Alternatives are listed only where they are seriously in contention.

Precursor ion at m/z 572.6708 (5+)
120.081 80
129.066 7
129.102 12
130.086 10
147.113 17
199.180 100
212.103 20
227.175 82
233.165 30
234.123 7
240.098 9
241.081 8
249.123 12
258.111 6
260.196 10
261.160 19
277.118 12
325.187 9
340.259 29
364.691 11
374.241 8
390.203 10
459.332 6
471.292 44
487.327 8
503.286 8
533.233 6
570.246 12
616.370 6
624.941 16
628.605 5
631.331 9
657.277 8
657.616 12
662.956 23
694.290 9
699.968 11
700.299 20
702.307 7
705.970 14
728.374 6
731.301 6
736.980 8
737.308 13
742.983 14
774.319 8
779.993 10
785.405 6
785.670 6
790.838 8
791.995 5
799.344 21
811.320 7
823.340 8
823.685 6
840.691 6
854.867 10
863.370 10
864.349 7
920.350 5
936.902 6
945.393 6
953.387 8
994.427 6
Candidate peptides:
1. IIIFEQENFQGHSHELNGPC[Carbamidomethyl]PNLK with a calcium ion in place of two protons (+37.947 Da); the site is not settled - 90%
Peak assignments: [(199.180, "a2"), (227.175, "b2"), (120.081, "imm(F)"), (471.292, "y4"), (233.165, "int IF-CO"), (340.259, "b3"), (662.956, "y17 3+"), (799.344, "y14 2+"), (212.103, "int PN"), (261.160, "int IF"), (147.113, "y1"), (624.941, "y16 3+"), (705.970, "y18 3+"), (277.118, "int FE"), (249.123, "int FE-CO"), (129.102, "y1-H2O"), (364.691, "y6 2+"), (260.196, "y2"), (130.086, "y1-NH3"), (390.203, "int IFE"), (863.370, "y15 2+"), (854.867, "y15-NH3 2+"), (325.187, "int PNL"), (790.838, "y14-NH3 2+"), (503.286, "int IIFE"), (374.241, "y3"), (487.327, "b4"), (702.307, "y12 2+"), (936.902, "y16 2+"), (840.691, "y21 3+"), (533.233, "y14 3+"), (459.332, "a4"), (728.374, "y6"), (616.370, "b5")]

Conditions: Sample from Bos taurus. The protein sample was treated with trypsin for digestion. Mass spectrometer Q Exactive Plus, fragmentation HCD.